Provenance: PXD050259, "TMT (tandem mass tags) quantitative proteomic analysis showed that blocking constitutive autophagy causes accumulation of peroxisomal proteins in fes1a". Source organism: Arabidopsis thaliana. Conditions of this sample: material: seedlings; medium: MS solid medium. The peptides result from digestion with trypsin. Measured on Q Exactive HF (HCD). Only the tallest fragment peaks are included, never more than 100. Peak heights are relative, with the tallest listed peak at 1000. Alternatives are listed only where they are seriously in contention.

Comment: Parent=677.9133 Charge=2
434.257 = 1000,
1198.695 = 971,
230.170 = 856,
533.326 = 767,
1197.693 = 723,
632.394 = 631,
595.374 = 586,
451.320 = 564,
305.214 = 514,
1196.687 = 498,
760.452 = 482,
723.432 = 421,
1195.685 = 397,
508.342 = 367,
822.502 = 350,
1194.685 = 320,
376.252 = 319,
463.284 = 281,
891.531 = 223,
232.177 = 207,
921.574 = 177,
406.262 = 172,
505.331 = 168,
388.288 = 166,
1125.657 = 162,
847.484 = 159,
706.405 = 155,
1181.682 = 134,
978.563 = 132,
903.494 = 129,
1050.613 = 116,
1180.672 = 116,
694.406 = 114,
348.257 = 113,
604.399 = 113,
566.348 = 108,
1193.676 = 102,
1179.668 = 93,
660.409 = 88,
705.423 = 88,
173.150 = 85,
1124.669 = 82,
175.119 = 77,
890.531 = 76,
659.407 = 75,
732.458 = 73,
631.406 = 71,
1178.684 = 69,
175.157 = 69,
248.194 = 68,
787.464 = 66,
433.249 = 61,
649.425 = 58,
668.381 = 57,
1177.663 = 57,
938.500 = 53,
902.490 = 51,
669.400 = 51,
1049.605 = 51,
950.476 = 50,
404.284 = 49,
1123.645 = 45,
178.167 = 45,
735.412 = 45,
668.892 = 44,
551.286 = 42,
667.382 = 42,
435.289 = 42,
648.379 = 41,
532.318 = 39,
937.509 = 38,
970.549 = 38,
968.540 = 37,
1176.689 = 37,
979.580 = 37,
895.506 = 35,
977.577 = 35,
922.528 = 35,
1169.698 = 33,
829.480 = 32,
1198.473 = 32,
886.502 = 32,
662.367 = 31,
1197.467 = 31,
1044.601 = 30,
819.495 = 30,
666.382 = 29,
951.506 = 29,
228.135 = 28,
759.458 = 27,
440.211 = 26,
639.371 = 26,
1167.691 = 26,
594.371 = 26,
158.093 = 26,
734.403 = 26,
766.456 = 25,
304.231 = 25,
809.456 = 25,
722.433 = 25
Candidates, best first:
#1 [TMTpro]-EVVQSGK[TMTpro] - very high
Precursor mass error: +0.5 ppm
Matched intensity: 44%
Residues the ladder does not order: none
Peak identities: [(228.135, "int. VQ"), (305.214, "cleaved tag"), (406.262, "a1+"), (434.257, "b1+"), (451.320, "y1+"), (505.331, "a2+"), (508.342, "y2+"), (533.326, "b2+"), (595.374, "y3+"), (604.399, "a3+"), (632.394, "b3+"), (669.400, "precursor-NH3++"), (705.423, "y4-H2O+"), (706.405, "y4-NH3+"), (723.432, "y4+"), (732.458, "a4+"), (760.452, "b4+"), (819.495, "a5+"), (822.502, "y5+"), (829.480, "b5-H2O+"), (847.484, "b5+"), (886.502, "b6-H2O+"), (921.574, "y6+")]